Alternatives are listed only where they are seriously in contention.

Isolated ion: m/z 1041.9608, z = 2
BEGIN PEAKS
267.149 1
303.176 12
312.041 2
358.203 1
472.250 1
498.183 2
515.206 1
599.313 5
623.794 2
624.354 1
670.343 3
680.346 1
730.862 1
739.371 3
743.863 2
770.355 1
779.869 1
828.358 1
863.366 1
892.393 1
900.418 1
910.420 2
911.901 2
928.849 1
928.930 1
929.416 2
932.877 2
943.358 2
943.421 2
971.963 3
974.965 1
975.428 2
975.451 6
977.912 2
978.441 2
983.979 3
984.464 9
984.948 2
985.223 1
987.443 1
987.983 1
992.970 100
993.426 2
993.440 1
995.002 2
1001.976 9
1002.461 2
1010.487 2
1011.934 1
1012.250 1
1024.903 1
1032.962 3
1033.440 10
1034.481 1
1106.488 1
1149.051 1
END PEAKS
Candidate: KGNEAVAS[Phospho]RDLSENNDQR, 0.99
Chemical formula: C78H132N29O36P; Monoisotopic mass: 2081.9127 Da; Mass error: -2.7 ppm; Matched intensity: 68%; Bonds covered: 8 of 17; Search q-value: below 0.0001; Organism: Homo sapiens
Annotated peaks: precursor-H3PO4++ 992.970 | y2 303.176 | precursor-NH3++ 1033.440 | y8 975.451 | b6 599.313 | precursor-H2O++ 1032.962 | b8-H3PO4 739.371 | b7 670.343 | b10-H3PO4 1010.487 | y17++ 977.912 | y10++ 623.794 | y15++ 892.393 | int(RDLS) 472.250 | b9 993.440 | y17-H3PO4++ 928.930 | y16-H3PO4++ 900.418

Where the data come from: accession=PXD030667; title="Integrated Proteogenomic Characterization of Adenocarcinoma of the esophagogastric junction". Sample species: Homo sapiens. Enzymatic digestion was performed using trypsin. Data acquired on autoflex.